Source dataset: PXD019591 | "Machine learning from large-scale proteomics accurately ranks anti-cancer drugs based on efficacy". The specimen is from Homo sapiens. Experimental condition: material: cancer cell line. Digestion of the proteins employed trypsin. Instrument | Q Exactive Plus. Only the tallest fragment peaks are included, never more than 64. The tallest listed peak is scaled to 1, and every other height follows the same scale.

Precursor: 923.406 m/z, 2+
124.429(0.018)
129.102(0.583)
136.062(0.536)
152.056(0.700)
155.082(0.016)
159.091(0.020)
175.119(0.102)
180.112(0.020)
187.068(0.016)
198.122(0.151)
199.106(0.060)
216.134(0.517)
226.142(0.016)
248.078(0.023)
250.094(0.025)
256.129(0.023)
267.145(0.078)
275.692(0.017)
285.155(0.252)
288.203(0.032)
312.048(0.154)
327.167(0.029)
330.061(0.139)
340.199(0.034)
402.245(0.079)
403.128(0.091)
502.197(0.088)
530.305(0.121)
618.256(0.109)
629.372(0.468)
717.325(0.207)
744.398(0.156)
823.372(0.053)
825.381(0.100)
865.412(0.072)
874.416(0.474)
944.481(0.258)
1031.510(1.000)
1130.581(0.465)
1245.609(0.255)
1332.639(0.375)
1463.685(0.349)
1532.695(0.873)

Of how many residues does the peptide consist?
16 residues long.

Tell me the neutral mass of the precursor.
1844.797 Da, which is the difference m/z − 1.00728 multiplied by 2.

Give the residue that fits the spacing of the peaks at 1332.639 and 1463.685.
The step is 131.046; methionine (M) has residue mass 131.040 and matches it.

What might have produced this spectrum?
1) SKS[Phospho]MSDVSAEDVQNLR | 0.98

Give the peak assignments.
mz,ion
175.119,y1 +R
288.203,y2 +L
402.245,y3 +N
530.305,y4 +Q
629.372,y5 +V
744.398,y6 +D
944.481,y8 +AE
1031.510,y9 +S
1130.581,y10 +V
1245.609,y11 +D
1332.639,y12 +S
1463.685,y13 +M
216.134,b2 +SK
1532.695,y14-H3PO4
198.122,b2-H2O
199.106,b2-NH3
285.155,b3-H3PO4
618.256,b6-H3PO4
717.325,b7-H3PO4
874.416,prec-H3PO4^2+

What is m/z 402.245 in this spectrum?
That peak, m/z 402.245, is y3: the last 3 residues (NLR), charge 1+.

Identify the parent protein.
LIM domain only protein 7 (LMO7, Q8WWI1), residues 702 to 717.

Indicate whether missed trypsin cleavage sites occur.
1, after K2.